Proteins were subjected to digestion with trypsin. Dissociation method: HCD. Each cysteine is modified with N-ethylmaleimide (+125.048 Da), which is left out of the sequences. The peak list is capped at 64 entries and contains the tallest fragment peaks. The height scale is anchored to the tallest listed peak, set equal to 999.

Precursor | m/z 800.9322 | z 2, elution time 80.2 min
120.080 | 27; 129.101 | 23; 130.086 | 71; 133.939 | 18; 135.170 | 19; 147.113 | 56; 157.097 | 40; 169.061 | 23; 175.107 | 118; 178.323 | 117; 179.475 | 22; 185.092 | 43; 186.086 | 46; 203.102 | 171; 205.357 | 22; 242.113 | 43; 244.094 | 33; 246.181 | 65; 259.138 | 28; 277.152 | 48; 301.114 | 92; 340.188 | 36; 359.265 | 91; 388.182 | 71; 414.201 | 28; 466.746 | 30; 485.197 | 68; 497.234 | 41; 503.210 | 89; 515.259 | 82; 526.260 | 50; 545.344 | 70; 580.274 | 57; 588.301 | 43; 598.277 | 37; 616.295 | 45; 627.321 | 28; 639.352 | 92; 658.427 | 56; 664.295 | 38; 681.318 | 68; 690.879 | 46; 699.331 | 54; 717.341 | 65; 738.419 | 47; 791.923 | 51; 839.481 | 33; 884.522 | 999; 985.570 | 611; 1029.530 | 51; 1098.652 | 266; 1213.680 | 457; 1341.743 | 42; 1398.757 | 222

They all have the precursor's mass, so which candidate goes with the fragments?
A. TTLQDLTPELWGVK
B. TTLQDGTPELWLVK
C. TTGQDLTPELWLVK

C

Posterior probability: 99%
Interpreted peaks: 129.101 [y1-H2O], 130.086 [y1-NH3], 147.113 [y1], 175.107 [a2], 185.092 [b2-H2O], 186.086 [internal-GQ], 203.102 [b2], 242.113 [b3-H2O], 244.094 [internal-QD], 246.181 [y2], 301.114 [internal-GQD], 340.188 [internal-PEL], 359.265 [y3], 388.182 [b4], 414.201 [internal-GQDL], 485.197 [b5-H2O], 503.210 [b5], 545.344 [y4], 588.301 [a6], 598.277 [b6-H2O], 616.295 [b6], 639.352 [internal-PELWL], 658.427 [y5], 690.879 [y12-H2O²⁺], 699.331 [b7-H2O], 717.341 [b7], 738.419 [internal-PELWLV], 791.923 [precursor-H2O²⁺], 884.522 [y7], 985.570 [y8], 1098.652 [y9], 1213.680 [y10], 1341.743 [y11], 1398.757 [y12]